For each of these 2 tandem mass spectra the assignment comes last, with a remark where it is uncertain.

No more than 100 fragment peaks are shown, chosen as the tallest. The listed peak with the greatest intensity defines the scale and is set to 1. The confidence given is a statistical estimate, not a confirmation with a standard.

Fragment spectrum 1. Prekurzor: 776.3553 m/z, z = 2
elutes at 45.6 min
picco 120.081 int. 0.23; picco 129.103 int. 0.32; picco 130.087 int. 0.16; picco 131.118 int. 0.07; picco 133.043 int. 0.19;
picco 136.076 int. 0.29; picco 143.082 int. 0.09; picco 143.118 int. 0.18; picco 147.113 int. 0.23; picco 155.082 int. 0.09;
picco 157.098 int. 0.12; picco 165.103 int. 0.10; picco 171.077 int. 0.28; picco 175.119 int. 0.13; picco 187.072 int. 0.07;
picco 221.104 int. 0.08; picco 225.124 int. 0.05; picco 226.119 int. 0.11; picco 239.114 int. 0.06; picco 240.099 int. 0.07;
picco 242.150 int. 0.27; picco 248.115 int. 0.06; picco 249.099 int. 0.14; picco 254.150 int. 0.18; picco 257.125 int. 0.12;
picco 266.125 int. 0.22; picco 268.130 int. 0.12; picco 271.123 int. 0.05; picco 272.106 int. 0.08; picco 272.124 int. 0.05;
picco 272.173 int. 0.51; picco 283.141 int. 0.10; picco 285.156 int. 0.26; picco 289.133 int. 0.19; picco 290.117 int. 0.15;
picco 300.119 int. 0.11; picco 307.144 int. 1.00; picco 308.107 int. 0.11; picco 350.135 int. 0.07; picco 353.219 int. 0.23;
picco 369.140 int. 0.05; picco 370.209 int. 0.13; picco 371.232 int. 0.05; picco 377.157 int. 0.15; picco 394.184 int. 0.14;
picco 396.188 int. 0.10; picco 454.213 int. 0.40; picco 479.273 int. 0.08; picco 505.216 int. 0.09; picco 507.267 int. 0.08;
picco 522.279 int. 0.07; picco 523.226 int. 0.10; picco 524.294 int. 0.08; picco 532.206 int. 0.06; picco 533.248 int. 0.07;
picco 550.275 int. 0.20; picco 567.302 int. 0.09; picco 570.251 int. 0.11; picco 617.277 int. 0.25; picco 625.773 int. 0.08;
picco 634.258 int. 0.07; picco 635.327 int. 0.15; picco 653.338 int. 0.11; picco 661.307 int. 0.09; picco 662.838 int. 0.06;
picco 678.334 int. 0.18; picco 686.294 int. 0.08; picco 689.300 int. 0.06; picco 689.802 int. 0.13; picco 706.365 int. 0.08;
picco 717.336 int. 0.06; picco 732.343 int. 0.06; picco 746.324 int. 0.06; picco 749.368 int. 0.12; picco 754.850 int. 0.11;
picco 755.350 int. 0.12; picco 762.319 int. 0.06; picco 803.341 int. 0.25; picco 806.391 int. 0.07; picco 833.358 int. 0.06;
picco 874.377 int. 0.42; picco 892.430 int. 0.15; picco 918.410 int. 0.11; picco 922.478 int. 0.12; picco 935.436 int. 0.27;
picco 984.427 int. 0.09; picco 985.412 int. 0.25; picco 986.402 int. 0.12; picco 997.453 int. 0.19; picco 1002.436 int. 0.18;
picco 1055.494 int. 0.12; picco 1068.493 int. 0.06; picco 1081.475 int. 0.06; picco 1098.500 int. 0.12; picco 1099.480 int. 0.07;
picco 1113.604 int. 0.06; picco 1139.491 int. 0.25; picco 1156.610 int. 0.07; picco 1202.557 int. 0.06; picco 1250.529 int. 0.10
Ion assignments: 147.113 is y1; 307.144 is y2; 454.213 is y3; 617.277 is y4; 746.324 is y5; 803.341 is y6; 874.377 is y7; 1002.436 is y8; 1139.491 is y9; 570.251 is y9(2+); 157.098 is b1; 285.156 is b2; 550.275 is b4; 678.334 is b5; 749.368 is b6; 806.391 is b7; 935.436 is b8; 1098.500 is b9; 130.087 is y1-17; 289.133 is y2-18; 290.117 is y2-17; 984.427 is y8-18; 985.412 is y8-17; 1250.529 is y10-17; 625.773 is y10-17(2+); 689.300 is y11-18(2+); 689.802 is y11-17(2+); 268.130 is b2-17; 396.188 is b3-17; 533.248 is b4-17; 661.307 is b5-17; 732.343 is b6-17; 918.410 is b8-17; 1081.475 is b9-17; 129.103 is a1; 522.279 is a4; 187.072 is int. GE; 257.125 is int. QQ; 266.125 is int. QH; 308.107 is int. FC(cam); 350.135 is int. GEY; 394.184 is int. QQH; 120.081 is F immonium; 133.043 is C(cam) immonium; 136.076 is Y immonium
Potential peptides: {"(carb)-LQQHQAGEYFC(cam)K": "fair"}

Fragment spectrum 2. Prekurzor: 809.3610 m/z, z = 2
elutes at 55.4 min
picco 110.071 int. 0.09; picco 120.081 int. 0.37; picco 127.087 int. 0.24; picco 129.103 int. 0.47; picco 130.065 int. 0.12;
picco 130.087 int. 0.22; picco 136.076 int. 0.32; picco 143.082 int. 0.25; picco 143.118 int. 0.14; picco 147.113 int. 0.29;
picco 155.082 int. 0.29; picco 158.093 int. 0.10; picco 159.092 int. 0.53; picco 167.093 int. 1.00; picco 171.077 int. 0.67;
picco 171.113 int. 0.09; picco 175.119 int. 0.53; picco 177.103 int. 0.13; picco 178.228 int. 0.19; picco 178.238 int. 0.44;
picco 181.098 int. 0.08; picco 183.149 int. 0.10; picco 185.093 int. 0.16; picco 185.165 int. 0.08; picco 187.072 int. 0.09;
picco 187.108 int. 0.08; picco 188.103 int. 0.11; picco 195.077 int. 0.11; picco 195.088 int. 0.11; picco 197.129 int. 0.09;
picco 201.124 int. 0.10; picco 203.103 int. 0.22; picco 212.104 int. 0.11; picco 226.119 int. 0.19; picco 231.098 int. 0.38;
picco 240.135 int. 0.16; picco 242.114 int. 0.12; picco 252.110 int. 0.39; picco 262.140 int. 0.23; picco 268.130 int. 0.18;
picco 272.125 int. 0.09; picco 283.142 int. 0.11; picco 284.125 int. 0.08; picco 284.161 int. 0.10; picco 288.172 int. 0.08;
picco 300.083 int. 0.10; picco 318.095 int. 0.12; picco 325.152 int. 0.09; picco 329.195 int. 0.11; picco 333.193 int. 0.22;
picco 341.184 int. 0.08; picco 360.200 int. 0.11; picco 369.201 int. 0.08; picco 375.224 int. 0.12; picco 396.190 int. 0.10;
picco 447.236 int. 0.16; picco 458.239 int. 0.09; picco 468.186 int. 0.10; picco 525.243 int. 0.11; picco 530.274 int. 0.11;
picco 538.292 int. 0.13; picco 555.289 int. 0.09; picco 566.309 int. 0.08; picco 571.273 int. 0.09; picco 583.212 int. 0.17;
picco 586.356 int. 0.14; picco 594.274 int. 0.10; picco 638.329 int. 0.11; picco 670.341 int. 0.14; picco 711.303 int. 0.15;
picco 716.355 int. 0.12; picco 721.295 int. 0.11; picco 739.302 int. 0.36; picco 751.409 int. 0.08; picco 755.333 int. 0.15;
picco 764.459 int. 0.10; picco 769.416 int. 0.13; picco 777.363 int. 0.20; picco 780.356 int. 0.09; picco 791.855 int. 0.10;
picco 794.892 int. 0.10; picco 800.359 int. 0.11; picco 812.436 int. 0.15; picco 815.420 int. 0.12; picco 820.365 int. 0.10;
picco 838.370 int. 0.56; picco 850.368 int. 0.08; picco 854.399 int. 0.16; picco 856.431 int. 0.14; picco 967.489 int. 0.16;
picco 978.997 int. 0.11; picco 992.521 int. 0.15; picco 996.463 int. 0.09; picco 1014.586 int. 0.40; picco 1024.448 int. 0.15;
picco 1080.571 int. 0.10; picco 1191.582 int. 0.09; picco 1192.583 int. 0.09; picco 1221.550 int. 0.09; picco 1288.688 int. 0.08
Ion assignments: 147.113 is y1; 333.193 is y2; 447.236 is y3; 594.274 is y4; 780.356 is y5; 252.110 is b2; 468.186 is b4; 583.212 is b5; 739.302 is b7; 838.370 is b8; 1024.448 is b9; 129.103 is y1-18; 130.087 is y1-17; 530.274 is y4-64; 716.355 is y5-64; 815.420 is y6-64; 721.295 is b7-18; 820.365 is b8-18; 167.093 is a1; 711.303 is a7; 996.463 is a9; 777.363 is p-64(2+); 800.359 is p-18(2+); 272.125 is int. DGV; 110.071 is H immonium; 159.092 is W immonium
Potential peptides: {"H(cam)GTDDGVVWM(ox)NWK": "tentative", "(cam)-HGTDDGVVWM(ox)NWK": "tentative"}
Positional isomers that this scan does not fully resolve.
From protein: Fibrinogen beta chain (FGB, P02675)
Position in protein: 459-471

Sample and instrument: Organism: Homo sapiens. Peptides were generated by digestion with trypsin. Setup: Orbitrap Fusion Lumos, HCD.